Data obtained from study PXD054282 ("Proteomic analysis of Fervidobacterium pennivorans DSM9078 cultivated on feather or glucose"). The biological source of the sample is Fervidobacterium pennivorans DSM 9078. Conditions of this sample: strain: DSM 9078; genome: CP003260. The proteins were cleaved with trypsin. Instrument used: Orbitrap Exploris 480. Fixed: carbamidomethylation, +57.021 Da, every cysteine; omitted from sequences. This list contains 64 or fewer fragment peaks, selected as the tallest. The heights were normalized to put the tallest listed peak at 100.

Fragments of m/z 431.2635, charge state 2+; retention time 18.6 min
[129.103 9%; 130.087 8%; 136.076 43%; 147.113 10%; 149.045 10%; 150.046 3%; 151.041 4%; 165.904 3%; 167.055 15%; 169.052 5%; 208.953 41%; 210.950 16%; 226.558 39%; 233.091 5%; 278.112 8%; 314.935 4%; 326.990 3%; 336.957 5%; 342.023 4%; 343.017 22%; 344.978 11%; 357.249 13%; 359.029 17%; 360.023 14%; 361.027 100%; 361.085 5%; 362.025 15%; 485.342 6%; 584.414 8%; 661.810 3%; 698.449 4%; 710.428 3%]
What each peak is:
147.113  y1 +K
357.249  y3 +PL
485.342  y4 +K
584.414  y5 +V
698.449  y6 +N
278.112  b2 +YN
129.103  y1-H2O
130.087  y1-NH3
136.076  Imm-Y
Call: YNVKPLK
Confidence in the match: 0.99
Modifications: none; Calculated mass: 860.5120 Da; Explained intensity: 24%; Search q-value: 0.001; Protein: Carbohydrate ABC transporter substrate-binding protein, CUT1 family (Ferpe_0815, H9UBN8); Protein positions: 143-149; Neutral mass: 860.512 Da; Stretches of unproven order: P5-L6